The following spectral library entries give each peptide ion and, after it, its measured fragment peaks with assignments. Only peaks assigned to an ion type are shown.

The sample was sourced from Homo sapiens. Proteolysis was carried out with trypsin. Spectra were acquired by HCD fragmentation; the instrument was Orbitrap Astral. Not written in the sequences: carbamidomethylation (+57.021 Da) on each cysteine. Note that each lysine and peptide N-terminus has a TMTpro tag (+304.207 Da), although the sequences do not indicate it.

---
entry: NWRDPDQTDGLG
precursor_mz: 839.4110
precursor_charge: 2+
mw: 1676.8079
mz_values: [716.837,544.776,859.438,745.350,1259.556,1088.546,608.803,189.123,876.465,1489.710,305.215,274.102,744.405,1071.518,341.146,419.256,1432.682,171.111]
intensity_values: [100,86,50,46,29,24,21,21,18,17,16,15,14,13,12,11,10,10]
assignment: ["b9²⁺","b6²⁺","b4-NH3","b10²⁺","y11","b6","b7²⁺","y2","b4","b10","intact tag","internal TDG","b3-NH3","b6-NH3","internal PDQ","b1","b9","y2-H2O"]
Estimated confidence: secure, 99%

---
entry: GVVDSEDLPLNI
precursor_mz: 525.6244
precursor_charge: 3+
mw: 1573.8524
mz_values: [461.302,362.237,246.145,325.186,456.284,445.191,560.374,326.169,1006.497,762.434,988.495,675.398,439.253,433.307,532.373,229.118,744.422,228.133]
intensity_values: [100,34,31,26,20,19,18,17,14,13,10,9,9,8,8,8,6,5]
assignment: ["b2","b1","y2","internal PLN","y4","internal SEDL","b3","internal DLP","b7","b5","b7-H2O","b4","y4-NH3","a2","a3","y2-NH3","b5-H2O","y2-H2O"]
Estimated confidence: secure, 98%